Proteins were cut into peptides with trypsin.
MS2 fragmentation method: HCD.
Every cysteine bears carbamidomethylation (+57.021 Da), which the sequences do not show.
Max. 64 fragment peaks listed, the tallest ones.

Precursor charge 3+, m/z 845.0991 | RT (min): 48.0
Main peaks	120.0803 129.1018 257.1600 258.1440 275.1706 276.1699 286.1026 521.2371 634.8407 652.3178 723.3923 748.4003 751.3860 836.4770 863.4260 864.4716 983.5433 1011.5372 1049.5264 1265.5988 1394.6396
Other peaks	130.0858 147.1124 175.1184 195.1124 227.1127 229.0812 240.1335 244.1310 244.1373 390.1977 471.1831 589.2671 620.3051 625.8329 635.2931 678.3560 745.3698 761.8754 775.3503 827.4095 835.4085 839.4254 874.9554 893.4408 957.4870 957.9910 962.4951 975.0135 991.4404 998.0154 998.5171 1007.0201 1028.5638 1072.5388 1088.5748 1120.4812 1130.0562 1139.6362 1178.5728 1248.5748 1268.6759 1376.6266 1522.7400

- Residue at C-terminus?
  K (lysine).

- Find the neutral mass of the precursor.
  2532.275 Da, from (m/z − 1.00728) × 3.

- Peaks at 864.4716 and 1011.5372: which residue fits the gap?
  The spacing of 147.0656 matches phenylalanine (F), whose residue mass is 147.0684.

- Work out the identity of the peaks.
  147.1124 (y_1), 275.1706 (y_2), 390.1977 (y_3), 521.2371 (y_4), 620.3051 (y_5), 748.4003 (y_6), 863.4260 (y_7), 962.4951 (y_8), 1049.5264 (y_9), 1178.5728 (y_10), 1265.5988 (y_11), 1394.6396 (y_12), 1522.7400 (y_13), 761.8754 (y_13 2+), 835.4085 (y_14 2+), 244.1373 (b_2), 652.3178 (b_6), 751.3860 (b_7), 864.4716 (b_8), 1011.5372 (b_9), 1139.6362 (b_10), 1268.6759 (b_11), 634.8407 (b_11 2+), 678.3560 (b_12 2+), 893.4408 (b_16 2+), 957.4870 (b_17 2+), 1007.0201 (b_18 2+), 1072.5388 (b_19 2+), 1130.0562 (b_20 2+), 129.1018 (y_1-H2O), 130.0858 (y_1-NH3), 257.1600 (y_2-H2O), 258.1440 (y_2-NH3), 1248.5748 (y_11-NH3), 1376.6266 (y_12-H2O), 227.1127 (b_2-NH3), 635.2931 (b_6-NH3), 625.8329 (b_11-H2O 2+), 827.4095 (b_15-NH3 2+), 998.0154 (b_18-H2O 2+), 998.5171 (b_18-NH3 2+), 723.3923 (a_7), 836.4770 (a_8), 983.5433 (a_9), 839.4254 (precursor-NH3 3+), 276.1699 (internal-FK), 120.0803 (imm. F)

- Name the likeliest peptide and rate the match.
  SRGFGFVLFKESESVDKVMDQK (confident, 99%)

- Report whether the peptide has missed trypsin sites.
  Missed cleavage count: 3; located after R2, K10 and K17.

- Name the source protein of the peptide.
  Heterogeneous nuclear ribonucleoprotein D0 (HNRNPD, Q14103), residues 137 to 158.

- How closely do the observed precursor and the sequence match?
  The calculated m/z is 845.0967, so the error is +2.8 ppm.